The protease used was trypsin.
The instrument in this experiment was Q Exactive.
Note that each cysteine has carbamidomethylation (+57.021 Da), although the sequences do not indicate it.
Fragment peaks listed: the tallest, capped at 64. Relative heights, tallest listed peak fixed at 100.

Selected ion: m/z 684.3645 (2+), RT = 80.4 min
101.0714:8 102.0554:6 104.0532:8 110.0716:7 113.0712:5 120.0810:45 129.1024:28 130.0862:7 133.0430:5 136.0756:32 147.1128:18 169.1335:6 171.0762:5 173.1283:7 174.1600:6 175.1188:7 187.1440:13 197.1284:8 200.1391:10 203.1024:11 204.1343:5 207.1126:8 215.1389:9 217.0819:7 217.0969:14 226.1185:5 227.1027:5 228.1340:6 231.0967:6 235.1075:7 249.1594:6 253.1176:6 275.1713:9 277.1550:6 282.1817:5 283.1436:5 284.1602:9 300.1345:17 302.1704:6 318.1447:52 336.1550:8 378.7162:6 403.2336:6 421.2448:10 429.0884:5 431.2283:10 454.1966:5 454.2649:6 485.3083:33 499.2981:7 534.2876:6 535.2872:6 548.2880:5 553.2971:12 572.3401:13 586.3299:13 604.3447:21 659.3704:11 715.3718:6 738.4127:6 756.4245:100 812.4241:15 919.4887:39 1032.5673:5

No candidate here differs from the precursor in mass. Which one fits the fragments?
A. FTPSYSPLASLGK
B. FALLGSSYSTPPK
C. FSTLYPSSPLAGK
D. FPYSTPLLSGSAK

Choice C (FSTLYPSSPLAGK).

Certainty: firm
Explained peaks:
m/z 120.0810: immonium F
m/z 129.1024: y1-H2O
m/z 130.0862: y1-NH3
m/z 136.0756: immonium Y
m/z 147.1128: y1
m/z 187.1440: internal TL-CO
m/z 197.1284: internal TL-H2O
m/z 204.1343: y2
m/z 207.1126: a2
m/z 215.1389: internal TL
m/z 217.0969: b2-H2O
m/z 235.1075: b2
m/z 249.1594: internal LY-CO
m/z 275.1713: y3
m/z 277.1550: internal LY
m/z 282.1817: internal PLA
m/z 284.1602: internal STL-H2O
m/z 302.1704: internal STL
m/z 318.1447: b3-H2O
m/z 336.1550: b3
m/z 378.7162: y8++
m/z 431.2283: b4-H2O
m/z 485.3083: y5
m/z 553.2971: internal PSSPLA
m/z 572.3401: y6
m/z 659.3704: y7
m/z 738.4127: y8-H2O
m/z 756.4245: y8
m/z 919.4887: y9
m/z 1032.5673: y10